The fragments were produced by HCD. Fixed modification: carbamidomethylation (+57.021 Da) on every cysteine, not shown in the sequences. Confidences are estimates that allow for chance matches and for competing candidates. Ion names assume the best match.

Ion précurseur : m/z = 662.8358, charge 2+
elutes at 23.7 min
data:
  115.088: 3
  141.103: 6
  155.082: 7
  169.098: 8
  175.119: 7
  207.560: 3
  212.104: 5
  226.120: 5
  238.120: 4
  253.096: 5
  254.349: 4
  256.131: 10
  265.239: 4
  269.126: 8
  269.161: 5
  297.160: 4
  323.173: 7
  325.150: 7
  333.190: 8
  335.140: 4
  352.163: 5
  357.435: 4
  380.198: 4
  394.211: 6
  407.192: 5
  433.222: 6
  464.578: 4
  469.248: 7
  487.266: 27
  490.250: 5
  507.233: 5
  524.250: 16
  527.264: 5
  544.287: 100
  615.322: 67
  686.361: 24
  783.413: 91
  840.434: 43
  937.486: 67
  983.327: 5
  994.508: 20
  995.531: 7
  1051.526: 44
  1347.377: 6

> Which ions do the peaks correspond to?
y6 (544.287); y9 (783.413); y11 (937.486); y7 (615.322); y13 (1051.526); y10 (840.434); y5 (487.266); y8 (686.361); y12 (994.508); b7-18 (524.250); b3-18 (256.131); internal GGPG (269.126); internal PA (169.098); y3 (333.190); y1 (175.119); internal PGPA (323.173); y11(2+) (469.248); internal GP (155.082); internal PA-28 (141.103); internal PGPAA (394.211); internal GGP (212.104); y6-17 (527.264); internal GPA (226.120)

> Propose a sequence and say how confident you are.
SSVGGPGPAAGPGGTR
Confidence: almost certain
Not ruled out: none close

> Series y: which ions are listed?
y1, y3, y5, y6, y7, y8, y9, y10, y11, y12 and y13.

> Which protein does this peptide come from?
Rho GTPase-activating protein SYDE1 (SYDE1, Q6ZW31), residues 208 to 223.

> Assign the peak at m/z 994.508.
m/z 994.508: y12, the last 12 residues (GPGPAAGPGGTR), charge 1+.

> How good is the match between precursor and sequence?
Using the theoretical m/z of 662.8338, one obtains an error of +3.0 ppm.